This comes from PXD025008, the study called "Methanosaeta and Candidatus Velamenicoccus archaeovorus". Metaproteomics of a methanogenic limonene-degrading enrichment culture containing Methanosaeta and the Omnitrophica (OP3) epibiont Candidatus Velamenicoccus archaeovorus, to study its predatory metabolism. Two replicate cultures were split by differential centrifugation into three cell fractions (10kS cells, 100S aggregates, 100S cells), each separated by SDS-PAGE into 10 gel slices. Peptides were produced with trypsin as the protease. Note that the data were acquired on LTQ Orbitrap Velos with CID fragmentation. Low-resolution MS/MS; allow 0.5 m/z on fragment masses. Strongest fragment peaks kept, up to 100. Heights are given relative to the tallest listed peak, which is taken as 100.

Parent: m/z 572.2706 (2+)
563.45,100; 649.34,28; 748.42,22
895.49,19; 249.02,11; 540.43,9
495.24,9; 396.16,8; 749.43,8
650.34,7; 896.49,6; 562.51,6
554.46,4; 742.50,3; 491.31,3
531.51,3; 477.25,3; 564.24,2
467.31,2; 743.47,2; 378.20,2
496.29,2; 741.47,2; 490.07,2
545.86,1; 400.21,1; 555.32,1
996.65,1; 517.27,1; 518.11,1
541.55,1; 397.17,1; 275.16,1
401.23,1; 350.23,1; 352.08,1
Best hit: M[Oxidation]TFVSASEGAK
Chance of being right: 0.99
Modified residues: oxidation on M1
Intensity explained: 84%
Backbone bonds with an ion: 5 of 10
Measured neutral mass: 1142.527 Da
Order not fixed by the main ion series: M1-T2, S5-A6, S7-E8, G9-K11
Fragment annotation: [(563.45, "prec-18(2+)"), (649.34, "y7"), (748.42, "y8"), (895.49, "y9"), (249.02, "b2"), (495.24, "b4"), (396.16, "b3"), (749.43, "y8 isotope"), (650.34, "y7 isotope"), (896.49, "y9 isotope"), (491.31, "y5"), (477.25, "b4-18"), (467.31, "a4"), (378.20, "b3-18"), (496.29, "b4 isotope"), (397.17, "b3 isotope"), (275.16, "y3")]